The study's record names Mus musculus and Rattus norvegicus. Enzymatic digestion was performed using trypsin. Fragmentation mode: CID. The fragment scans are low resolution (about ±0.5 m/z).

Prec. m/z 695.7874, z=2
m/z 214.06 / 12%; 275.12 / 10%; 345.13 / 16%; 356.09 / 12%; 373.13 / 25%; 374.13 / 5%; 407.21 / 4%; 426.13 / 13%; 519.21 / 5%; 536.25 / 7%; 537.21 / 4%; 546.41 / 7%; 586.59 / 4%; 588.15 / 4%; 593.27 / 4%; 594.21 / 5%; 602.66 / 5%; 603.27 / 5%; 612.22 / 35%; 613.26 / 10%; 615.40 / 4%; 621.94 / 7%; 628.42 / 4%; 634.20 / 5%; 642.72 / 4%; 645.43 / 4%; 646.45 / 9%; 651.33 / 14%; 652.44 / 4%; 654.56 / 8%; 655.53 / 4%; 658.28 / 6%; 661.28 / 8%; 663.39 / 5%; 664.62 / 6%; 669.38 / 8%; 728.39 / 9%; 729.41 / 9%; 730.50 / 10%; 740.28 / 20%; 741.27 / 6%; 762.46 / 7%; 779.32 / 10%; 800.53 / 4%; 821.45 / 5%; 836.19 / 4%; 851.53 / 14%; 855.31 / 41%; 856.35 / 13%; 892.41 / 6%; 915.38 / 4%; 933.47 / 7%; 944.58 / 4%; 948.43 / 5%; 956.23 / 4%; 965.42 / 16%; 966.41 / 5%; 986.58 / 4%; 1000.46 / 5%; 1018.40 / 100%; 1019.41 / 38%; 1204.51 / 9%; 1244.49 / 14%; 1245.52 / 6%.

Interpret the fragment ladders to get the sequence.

With m/z 695.7874 and charge 2+, the precursor has a neutral mass of 1389.560 Da.

y ladder (C-terminus first), start = water + proton (19.018):
y? 275.12: +256.10 = tentatively K/Q + K/Q
y? 426.13: +151.01 = an unresolved gap
y? 612.22: +186.09 = perhaps W, or A + D, or E + G, or S + V (order unknown)
y? 740.28: +128.06 = K/Q
y? 855.31: +115.03 = D
y? 1018.40: +163.09 = Y
y? 1204.51: +186.11 = W
MH+ - last y ion: 186.06 = W

The b series goes from the N-terminus, and its starting value is a proton (1.007):
b2 373.13: +372.12 = tentatively W + W
b3 536.25: +163.12 = Y
b4 651.33: +115.08 = D
b5 779.32: +127.99 = K/Q
b? 965.42: +186.10 = perhaps W, or A + D, or E + G, or S + V (order unknown)
b? 1244.49: +279.07 = an unresolved gap
Last b ion to whole peptide (MH+, less water): 128.07 = K/Q

Given the precursor mass, the b ion at 1244.49 and the y ion at 275.12 break bonds that are 128.04 apart: perhaps K/Q, or A + G (order unknown)

So far the sequence reads WWYD(K/Q)[186.10 Da][151.01 Da][128.04 Da](K/Q), with masses in place of the unread parts.

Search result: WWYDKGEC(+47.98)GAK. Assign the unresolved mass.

186.10 Da is GE, whose residues add up to 186.064.
151.01 Da is C(+47.98), whose residues add up to 150.994.
128.04 Da is GA, whose residues add up to 128.059.
The peptide's calculated mass is 1389.566 Da.

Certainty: 90%
Annotation: y(9) 1018.40, y(8) 855.31, y(9) iso1 1019.41, y(6) 612.22, b(2) 373.13, y(7) 740.28, a(2) 345.13, b(7) 965.42, b(10) 1244.49, b(4) 651.33, y(8) iso1 856.35, y(4) 426.13, b(2)-NH3 356.09, b(5) 779.32, y(3) 275.12, y(6) iso1 613.26, y(10) 1204.51, b(3) 536.25, b(10) iso1 1245.52, y(7) iso1 741.27, b(7) iso1 966.41, y(6)-H2O 594.21, y(9)-H2O 1000.46, b(7)-NH3 948.43, b(2) iso1 374.13, b(3)-NH3 519.21, b(4) iso1 652.44